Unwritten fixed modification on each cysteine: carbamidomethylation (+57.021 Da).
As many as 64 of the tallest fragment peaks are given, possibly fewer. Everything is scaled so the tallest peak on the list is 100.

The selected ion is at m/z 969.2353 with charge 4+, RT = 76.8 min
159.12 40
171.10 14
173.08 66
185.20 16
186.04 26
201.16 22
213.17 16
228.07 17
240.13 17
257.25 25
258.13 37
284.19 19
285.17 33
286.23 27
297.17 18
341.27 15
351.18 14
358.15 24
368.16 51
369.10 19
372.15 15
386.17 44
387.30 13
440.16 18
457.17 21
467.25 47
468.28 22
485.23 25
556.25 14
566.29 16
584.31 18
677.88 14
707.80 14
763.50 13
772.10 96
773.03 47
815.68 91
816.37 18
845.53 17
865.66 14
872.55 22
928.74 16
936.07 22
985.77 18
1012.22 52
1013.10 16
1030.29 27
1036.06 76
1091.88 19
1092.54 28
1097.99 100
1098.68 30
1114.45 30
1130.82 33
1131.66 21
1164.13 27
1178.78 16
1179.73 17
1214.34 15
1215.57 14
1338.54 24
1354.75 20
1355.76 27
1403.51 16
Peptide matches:
- SLGGAVVWANDETFAEKENLISPGPSQYRPATFGHK, 99%
Precursor error: -0.0 ppm; Explained intensity: 55%; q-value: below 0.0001; Organism: Mycolicibacterium smegmatis; Order taken from the database: S1-L2, G4-A5, W8-A9, N10-E12, T13-F14, A15-E18, P23-F33, H35-K36
Assigned peaks: 159.12 W immonium, 171.10 y_3++, 173.08 a_2, 201.16 b_2, 240.13 b_3-H2O, 258.13 b_3, 284.19 y_2, 297.17 b_4-H2O, 341.27 y_3, 358.15 a_5, 368.16 b_5-H2O, 386.17 b_5, 387.30 b_5 isotope, 457.17 y_8++ or a_6, 467.25 b_6-H2O, 485.23 b_6, 566.29 b_7-H2O, 584.31 b_7, 772.10 y_14++, 815.68 y_15++, 928.74 y_17++, 985.77 y_18++, 1012.22 y_27+++, 1097.99 y_29+++, 1130.82 y_30+++, 1178.78 y_21++ or b_33+++, 1214.34 y_22++, 1338.54 y_24++

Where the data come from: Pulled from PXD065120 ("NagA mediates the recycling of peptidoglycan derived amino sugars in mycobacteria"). Source organism: Mycolicibacterium smegmatis. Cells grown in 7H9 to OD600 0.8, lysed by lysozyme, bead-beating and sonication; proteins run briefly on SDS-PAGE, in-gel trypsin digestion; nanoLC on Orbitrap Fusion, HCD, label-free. Recorded for this sample: material: whole cells; medium: Middlebrook 7H9; time: mid-exponential phase (OD600 0.8); genotype: nagA deletion mutant. The proteins were cleaved with trypsin. Tandem mass spectra were obtained on Orbitrap Fusion. Fragment m/z values are accurate only to about 0.5.